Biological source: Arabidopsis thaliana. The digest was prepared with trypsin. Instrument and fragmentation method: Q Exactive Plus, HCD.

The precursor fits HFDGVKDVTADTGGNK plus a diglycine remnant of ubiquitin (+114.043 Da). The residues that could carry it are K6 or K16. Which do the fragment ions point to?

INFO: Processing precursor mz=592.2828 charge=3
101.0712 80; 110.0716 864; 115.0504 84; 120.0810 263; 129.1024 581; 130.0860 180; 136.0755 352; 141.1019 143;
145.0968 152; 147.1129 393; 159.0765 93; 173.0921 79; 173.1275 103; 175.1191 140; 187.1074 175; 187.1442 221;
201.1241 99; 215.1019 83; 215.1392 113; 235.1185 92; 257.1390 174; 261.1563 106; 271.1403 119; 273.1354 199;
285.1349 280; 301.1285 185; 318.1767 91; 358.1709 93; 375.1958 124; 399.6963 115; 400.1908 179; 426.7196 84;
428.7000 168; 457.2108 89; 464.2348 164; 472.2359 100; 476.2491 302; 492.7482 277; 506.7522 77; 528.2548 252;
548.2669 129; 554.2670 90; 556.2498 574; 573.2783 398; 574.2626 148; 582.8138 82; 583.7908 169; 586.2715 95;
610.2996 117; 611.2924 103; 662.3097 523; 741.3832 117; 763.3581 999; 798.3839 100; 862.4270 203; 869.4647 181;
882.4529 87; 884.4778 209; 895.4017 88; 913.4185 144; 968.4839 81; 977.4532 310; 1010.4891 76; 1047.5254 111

Result: site K6, HFDGVK[GG]DVTADTGGNK. Modification at K6 explains y1 at 147.1129, y7 at 662.3097 and y8 at 763.3581; modification at K16 does not.

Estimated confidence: almost certain
Fragment assignments: immonium H at 110.07, internal GG at 115.05, immonium F at 120.08, y1-H2O at 129.10, y1-NH3 at 130.09, internal TA-CO at 145.10, y1 at 147.11, internal TG at 159.08, internal TA at 173.09, internal VT-CO at 173.13, internal DV-CO at 187.11, internal VT at 201.12, internal DV at 215.10, a2 at 257.14, y2 at 261.16, b2 at 285.13, y3 at 318.18, y4-NH3 at 358.17, y4 at 375.20, b6++ at 399.70, b7++ at 457.21, y5 at 476.25, b8++ at 506.75, a5 at 528.25, b9-H2O++ at 548.27, b5 at 556.25, b10-H2O++ at 583.79, precursor-H2O+++ at 586.27, y11++ at 610.30, y7 at 662.31, y8 at 763.36, b6 at 798.38, y9 at 862.43, b7-H2O at 895.40, b7 at 913.42, y10 at 977.45